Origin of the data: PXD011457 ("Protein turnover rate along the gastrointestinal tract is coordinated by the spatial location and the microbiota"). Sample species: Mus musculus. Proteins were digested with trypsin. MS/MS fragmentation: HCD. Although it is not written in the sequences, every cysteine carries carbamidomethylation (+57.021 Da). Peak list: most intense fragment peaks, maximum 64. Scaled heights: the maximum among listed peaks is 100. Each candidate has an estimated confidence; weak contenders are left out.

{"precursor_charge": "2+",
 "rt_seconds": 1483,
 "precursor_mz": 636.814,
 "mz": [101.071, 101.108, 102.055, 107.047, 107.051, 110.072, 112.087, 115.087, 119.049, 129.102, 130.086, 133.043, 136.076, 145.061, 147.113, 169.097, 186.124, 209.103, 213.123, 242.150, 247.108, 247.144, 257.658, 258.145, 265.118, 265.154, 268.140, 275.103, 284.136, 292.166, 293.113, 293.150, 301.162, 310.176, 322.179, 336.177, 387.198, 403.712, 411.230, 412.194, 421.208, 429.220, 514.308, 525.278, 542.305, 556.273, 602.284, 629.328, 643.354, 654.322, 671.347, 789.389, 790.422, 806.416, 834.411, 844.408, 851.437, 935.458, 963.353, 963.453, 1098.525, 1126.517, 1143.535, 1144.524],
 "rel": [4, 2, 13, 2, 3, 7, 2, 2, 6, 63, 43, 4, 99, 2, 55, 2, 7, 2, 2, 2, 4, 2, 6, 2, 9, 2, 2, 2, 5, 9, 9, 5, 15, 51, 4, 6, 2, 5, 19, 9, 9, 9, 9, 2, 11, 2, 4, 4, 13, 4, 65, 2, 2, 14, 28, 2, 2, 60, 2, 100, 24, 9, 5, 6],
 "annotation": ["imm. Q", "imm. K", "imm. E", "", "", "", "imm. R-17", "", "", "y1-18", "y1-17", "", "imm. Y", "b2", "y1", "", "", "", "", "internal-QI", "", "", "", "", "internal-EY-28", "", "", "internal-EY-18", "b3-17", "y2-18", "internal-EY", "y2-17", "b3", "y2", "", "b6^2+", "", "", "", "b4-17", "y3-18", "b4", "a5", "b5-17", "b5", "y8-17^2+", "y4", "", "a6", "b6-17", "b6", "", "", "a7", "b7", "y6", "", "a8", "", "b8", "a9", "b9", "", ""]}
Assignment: SGRQIEYEYK, near certain, 99%
Calculated mass: 1271.6146 Da
Backbone bonds with an ion: 8 of 9
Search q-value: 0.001
Protein match: Lamin-B1 (Lmnb1, P14733)
Organism: Mus musculus
Observed mass: 1271.613 Da
Order not shown by the fragments: S1-G2